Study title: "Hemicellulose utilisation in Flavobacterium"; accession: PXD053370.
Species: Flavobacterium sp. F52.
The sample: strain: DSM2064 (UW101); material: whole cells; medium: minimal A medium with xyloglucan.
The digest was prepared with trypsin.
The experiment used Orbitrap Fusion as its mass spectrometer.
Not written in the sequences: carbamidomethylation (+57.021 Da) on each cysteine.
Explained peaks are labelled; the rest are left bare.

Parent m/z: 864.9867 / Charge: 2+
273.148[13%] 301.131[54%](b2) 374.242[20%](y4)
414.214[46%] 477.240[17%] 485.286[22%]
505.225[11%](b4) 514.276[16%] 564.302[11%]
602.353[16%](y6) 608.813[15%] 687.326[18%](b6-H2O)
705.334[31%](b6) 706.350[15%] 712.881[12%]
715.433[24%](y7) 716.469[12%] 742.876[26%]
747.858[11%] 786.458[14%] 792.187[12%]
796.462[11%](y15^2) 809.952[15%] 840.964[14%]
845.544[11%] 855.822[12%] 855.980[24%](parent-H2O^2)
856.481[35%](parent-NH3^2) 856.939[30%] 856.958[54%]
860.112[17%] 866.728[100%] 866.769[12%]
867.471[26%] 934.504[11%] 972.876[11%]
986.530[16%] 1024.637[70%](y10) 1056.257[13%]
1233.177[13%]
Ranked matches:
* HYGFSLPVILIDGGLK 90%
PTMs: none; Molecular formula: C83H129N19O21; Theoretical neutral mass: 1727.9610 Da; Error: -1.3 ppm; Bond coverage: 7 of 15; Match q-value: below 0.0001; Precursor neutral mass: 1727.959 Da